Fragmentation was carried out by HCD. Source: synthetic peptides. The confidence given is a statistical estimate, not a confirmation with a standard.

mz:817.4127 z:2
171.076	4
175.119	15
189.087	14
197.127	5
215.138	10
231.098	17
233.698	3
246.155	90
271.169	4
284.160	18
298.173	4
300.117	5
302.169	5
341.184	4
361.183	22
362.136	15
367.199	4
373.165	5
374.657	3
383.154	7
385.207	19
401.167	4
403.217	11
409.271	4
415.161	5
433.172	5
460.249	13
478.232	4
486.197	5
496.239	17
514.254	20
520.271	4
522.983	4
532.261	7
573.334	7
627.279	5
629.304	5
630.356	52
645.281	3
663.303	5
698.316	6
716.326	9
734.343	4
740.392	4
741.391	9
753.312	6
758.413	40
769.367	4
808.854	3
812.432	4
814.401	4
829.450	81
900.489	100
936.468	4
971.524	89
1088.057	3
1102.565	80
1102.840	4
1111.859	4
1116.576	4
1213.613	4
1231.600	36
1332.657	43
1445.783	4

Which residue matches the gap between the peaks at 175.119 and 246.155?
The spacing comes out at 71.036. That corresponds to alanine (A), residue mass 71.037.

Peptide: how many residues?
Length: 16 residues.

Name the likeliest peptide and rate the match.
  STITEMAAAQGLVDAR (confidence 99%)

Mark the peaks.
171.076 b2-H2O
175.119 y1
189.087 b2
197.127 internal TI-H2O
215.138 internal TI
231.098 internal TE
246.155 y2
284.160 b3-H2O
302.169 b3
361.183 y3
362.136 internal TEM
385.207 b4-H2O
403.217 b4
433.172 internal TEMA
460.249 y4
514.254 b5-H2O
532.261 b5
573.334 y5
630.356 y6
663.303 b6
716.326 b7-H2O
734.343 b7
741.391 y7-NH3
758.413 y7
812.432 y8-NH3
829.450 y8
900.489 y9
971.524 y10
1102.565 y11
1231.600 y12
1332.657 y13

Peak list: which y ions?
y1, y2, y3, y4, y5, y6, y7, y8, y9, y10, y11, y12 and y13.

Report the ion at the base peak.
m/z 900.489 is identified as y9, representing the last 9 residues (AAQGLVDAR), charge 1+.

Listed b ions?
b2, b3, b4, b5, b6 and b7.